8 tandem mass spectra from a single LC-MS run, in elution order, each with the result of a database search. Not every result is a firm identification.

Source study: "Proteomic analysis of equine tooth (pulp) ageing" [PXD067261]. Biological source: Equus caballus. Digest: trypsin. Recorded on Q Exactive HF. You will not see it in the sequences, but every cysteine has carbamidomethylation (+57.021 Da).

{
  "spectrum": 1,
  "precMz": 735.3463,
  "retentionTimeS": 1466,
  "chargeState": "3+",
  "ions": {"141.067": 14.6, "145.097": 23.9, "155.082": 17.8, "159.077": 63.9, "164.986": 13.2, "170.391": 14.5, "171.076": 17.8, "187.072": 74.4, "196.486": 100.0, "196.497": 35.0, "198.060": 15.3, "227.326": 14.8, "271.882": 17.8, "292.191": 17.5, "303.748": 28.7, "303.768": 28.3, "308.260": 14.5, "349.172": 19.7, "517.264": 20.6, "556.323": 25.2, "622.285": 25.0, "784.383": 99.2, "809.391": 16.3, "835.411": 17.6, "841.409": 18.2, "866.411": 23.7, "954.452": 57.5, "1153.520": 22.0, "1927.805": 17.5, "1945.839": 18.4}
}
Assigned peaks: int(GP) 155.082; a2 159.077; int(P[Oxidation]G) 171.076; b2 187.072; y5 517.264; y8 784.383; y17-NH3++ 809.391; y9 841.409; y10 954.452; b13 1153.520
Proposed sequence: GETGPAGRP[Oxidation]GEAGPP[Oxidation]GPP[Oxidation]GP[Oxidation]AGEK (confidence 0.30); else something unlisted (confidence 0.70)
Neutral mass: 2203.017 Da

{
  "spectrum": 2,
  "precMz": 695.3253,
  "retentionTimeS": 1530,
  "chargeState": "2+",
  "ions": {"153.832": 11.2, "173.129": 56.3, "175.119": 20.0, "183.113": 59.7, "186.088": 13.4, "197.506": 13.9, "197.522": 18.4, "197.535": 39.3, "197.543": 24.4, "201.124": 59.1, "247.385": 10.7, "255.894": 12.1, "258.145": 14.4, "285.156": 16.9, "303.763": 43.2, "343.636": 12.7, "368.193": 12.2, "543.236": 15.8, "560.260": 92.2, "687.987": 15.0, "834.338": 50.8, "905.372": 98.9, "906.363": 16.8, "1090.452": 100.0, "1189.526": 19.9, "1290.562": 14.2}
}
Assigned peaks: a2 173.129; y1 175.119; b2-H2O 183.113; int(GQ) 186.088; b2 201.124; int(TVG) 258.145; int(VGQ) 285.156; y5-NH3 543.236; y5 560.260; y7 834.338; y8 905.372; y10 1090.452; y11 1189.526; y12 1290.562
Proposed sequence: VTVGQACNPGACR (confidence 0.99)
Modified residues: only the fixed ones | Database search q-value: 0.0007 | Species: Equus caballus | Neutral mass: 1388.636 Da | Termini: one end was not made by the enzyme

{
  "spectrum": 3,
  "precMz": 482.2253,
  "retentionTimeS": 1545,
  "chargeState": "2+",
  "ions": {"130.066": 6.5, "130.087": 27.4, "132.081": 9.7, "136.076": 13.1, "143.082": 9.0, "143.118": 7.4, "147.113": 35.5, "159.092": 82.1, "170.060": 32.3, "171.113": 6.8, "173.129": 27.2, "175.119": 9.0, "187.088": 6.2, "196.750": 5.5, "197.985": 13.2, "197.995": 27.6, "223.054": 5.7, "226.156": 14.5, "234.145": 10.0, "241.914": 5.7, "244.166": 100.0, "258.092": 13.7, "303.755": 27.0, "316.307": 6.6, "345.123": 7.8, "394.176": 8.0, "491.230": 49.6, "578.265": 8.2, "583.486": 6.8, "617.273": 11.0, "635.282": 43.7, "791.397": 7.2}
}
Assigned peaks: y1-NH3 130.087; b2 143.082; y1 147.113; imm W 159.092; y2 234.145; int(PC) 258.092; int(SPC) 345.123; y3 394.176; y4 491.230; y5 578.265; y6-H2O 617.273; y6 635.282
Proposed sequence: AAWGSPCSK (confidence 0.99)
Modified residues: only the fixed ones | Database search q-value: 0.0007 | Species: Equus caballus | Neutral mass: 962.436 Da | Termini: one end was not made by the enzyme

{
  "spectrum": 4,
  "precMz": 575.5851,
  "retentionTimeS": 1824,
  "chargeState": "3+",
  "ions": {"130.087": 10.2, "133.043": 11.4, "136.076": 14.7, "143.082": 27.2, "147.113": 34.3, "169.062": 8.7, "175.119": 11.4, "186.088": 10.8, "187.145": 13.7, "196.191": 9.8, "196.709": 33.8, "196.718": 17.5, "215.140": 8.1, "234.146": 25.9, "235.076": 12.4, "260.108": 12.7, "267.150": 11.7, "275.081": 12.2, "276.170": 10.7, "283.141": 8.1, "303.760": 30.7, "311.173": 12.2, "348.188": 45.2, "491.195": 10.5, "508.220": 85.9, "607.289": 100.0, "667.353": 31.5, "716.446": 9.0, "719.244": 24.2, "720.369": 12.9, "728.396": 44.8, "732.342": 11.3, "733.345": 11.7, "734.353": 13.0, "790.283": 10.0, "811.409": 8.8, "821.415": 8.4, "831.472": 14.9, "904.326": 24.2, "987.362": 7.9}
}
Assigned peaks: y1-NH3 130.087; imm C(cam) 133.043; y1 147.113; int(AN) 186.088; int(TI-CO) 187.145; int(TI) 215.140; y2 234.146; int(VC) 260.108; int(CN) 275.081; y3 348.188; y4-NH3 491.195; y4 508.220; y5 607.289; b6 719.244; y6 720.369; b7 790.283; y7 821.415; b8 904.326; b9-H2O 987.362
Proposed sequence: FN[Deamidated]M[Oxidation]HGDANTIVCNSK (confidence 0.90)
Modified residues: deamidation on N2 and oxidation on M3 | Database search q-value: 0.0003 | Neutral mass: 1723.733 Da

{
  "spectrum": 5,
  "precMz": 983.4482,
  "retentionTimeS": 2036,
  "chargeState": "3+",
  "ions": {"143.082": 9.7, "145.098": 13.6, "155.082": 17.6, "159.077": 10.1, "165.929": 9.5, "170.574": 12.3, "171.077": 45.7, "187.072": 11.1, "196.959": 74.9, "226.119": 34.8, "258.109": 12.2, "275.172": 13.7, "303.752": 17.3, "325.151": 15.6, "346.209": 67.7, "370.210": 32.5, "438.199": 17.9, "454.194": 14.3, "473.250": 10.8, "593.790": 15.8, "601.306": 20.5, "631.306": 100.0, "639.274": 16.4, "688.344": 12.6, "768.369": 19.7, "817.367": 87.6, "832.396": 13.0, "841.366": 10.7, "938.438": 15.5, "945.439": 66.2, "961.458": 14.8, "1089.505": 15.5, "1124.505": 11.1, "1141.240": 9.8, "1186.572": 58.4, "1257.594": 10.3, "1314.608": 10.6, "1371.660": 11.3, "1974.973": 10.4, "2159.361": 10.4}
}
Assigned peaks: int(P[Oxidation]G-CO) 143.082; int(GP) 155.082; a2 159.077; int(P[Oxidation]G) 171.077; b2 187.072; int(GPA) 226.119; y3 275.172; int(GPP[Oxidation]G) 325.151; y4 346.209; int(P[Oxidation]GAK) 370.210; int(P[Oxidation]GPP[Oxidation]G) 438.199; b5 454.194; y13++ 593.790; y7 631.306; y9 817.367; b13 1124.505; y13 1186.572; y15 1371.660
Proposed sequence: GEP[Oxidation]GPP[Oxidation]GPAGFAGPP[Oxidation]GADGQP[Oxidation]GAKGEP[Oxidation]GDAGAK (confidence 0.30); else something unlisted (confidence 0.70)
Neutral mass: 2947.323 Da

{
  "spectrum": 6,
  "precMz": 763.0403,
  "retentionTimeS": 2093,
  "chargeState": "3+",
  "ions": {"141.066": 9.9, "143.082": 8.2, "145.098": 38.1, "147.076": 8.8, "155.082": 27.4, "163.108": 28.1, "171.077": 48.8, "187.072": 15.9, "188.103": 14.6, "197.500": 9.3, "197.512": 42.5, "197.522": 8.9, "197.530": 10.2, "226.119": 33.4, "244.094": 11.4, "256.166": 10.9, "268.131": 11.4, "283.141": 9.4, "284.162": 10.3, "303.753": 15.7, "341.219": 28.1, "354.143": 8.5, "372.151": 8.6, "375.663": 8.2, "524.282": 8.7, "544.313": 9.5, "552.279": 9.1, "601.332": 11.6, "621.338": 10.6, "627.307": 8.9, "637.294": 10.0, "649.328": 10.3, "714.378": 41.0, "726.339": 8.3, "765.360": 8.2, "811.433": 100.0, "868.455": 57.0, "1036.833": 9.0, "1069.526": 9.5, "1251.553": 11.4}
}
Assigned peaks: int(P[Oxidation]G-CO) 143.082; int(GP) 155.082; int(P[Oxidation]G) 171.077; b2 187.072; int(AGP) 226.119; b3 244.094; int(GPP[Oxidation]) 268.131; int(GPAG) 283.141; int(P[Oxidation]GI) 284.162; b5-H2O 354.143; b5 372.151; y5 544.313; y6 601.332; b8-H2O 637.294; y7 714.378; b9 726.339; b10-H2O 765.360; y8 811.433; y9 868.455; b16 1251.553
Proposed sequence: GEGGAP[Oxidation]GIAGPP[Oxidation]GGSGPAGPP[Oxidation]GP[Oxidation]QGVK (confidence 0.35); else something unlisted (confidence 0.65)
Neutral mass: 2286.099 Da

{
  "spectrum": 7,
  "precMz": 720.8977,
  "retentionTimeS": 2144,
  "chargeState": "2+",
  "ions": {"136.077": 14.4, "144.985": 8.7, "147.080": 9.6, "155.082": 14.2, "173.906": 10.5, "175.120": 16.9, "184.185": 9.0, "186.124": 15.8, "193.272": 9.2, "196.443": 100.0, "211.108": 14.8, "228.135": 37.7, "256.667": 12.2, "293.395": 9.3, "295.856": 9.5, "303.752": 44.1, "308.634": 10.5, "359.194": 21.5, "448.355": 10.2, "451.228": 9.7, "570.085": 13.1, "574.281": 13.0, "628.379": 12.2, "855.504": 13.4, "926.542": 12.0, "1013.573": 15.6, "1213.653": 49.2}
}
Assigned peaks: b2-NH3 211.108; b2 228.135; y4 359.194; y6 628.379; y8 855.504; y9 926.542; y10 1013.573; y12 1213.653
Proposed sequence: VQEASAQVLRPGVS (confidence 0.90)
Modified residues: none | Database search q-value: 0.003 | Species: Equus caballus | Neutral mass: 1439.781 Da | Termini: one end was not made by the enzyme

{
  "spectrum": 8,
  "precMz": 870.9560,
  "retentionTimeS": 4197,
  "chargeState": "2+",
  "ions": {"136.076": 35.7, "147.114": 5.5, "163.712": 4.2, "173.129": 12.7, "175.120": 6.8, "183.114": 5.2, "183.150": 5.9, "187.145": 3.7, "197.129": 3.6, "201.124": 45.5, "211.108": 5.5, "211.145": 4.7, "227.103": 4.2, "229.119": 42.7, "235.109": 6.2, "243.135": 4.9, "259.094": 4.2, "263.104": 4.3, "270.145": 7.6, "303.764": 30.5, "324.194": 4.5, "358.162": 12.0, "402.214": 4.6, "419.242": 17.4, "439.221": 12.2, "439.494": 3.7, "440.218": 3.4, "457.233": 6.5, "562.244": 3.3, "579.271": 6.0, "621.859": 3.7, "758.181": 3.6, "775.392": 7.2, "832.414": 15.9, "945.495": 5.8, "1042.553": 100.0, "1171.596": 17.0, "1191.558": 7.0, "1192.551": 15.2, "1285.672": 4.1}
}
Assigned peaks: y1 175.120; int(PL-CO) 183.150; int(PV) 197.129; a2 201.124; b2-H2O 211.108; int(PL) 211.145; int(EP) 227.103; b2 229.119; int(LE) 243.135; b3-H2O 324.194; int(DLE) 358.162; y3-NH3 402.214; y3 419.242; b4-H2O 439.221; b4 457.233; y4-NH3 562.244; y4 579.271; y6 775.392; y7 832.414; y8 945.495; y9 1042.553; y10 1171.596
Proposed sequence: EVLDLEPLGPVCPFR (confidence 0.99)
Modified residues: only the fixed ones | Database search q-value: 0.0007 | Species: Equus caballus | Neutral mass: 1739.897 Da | Termini: one end was not made by the enzyme